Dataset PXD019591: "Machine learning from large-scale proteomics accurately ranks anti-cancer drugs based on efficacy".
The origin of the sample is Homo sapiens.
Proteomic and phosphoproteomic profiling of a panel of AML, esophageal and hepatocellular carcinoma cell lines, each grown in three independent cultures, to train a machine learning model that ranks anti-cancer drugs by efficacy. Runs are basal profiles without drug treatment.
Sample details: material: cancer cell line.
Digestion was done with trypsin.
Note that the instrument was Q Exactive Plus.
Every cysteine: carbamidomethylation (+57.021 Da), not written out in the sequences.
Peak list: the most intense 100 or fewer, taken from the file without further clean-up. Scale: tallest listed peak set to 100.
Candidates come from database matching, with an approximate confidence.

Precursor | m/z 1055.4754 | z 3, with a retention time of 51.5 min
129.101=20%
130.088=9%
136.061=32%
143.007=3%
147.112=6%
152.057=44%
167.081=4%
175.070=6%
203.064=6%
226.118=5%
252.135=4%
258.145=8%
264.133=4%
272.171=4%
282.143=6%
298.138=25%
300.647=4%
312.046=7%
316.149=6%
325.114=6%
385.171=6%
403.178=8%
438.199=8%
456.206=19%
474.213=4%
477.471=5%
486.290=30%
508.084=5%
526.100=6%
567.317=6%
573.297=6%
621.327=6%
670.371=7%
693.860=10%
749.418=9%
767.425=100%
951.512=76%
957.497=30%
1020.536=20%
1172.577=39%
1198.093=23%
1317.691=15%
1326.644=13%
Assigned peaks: 147.112 -> y1 +K | 486.290 -> y4 +PLE | 670.371 -> y6 +PS | 767.425 -> y7 +P | 951.512 -> y9 +PS | 203.064 -> b2 +DS | 316.149 -> b3 +I | 403.178 -> b4 +S | 474.213 -> b5 +A | 129.101 -> y1-H2O | 130.088 -> y1-NH3 | 258.145 -> y2-H2O | 749.418 -> y7-H2O | 1020.536 -> y10-H3PO4 | 567.317 -> y11-H3PO4²⁺ | 1317.691 -> y13-H3PO4 | 298.138 -> b3-H2O | 385.171 -> b4-H2O | 456.206 -> b5-H2O | 175.070 -> a2 | 264.133 -> int PSP-H2O | 282.143 -> int PSP
Peptide candidates:
#1 DSISAVS(+79.97)SEKVS(+79.97)PSKSPSLS(+79.97)PSPPSPLEK | 40%
#2 DSISAVSS(+79.97)EKVS(+79.97)PSKSPSLS(+79.97)PSPPSPLEK | 30%
#3 DSISAVS(+79.97)S(+79.97)EKVSPSKSPSLS(+79.97)PSPPSPLEK | 10%
Too few site-determining ions to place the modification firmly.
From protein: Microtubule-associated protein 1B (MAP1B, P46821)
Measured neutral mass: 3163.404 Da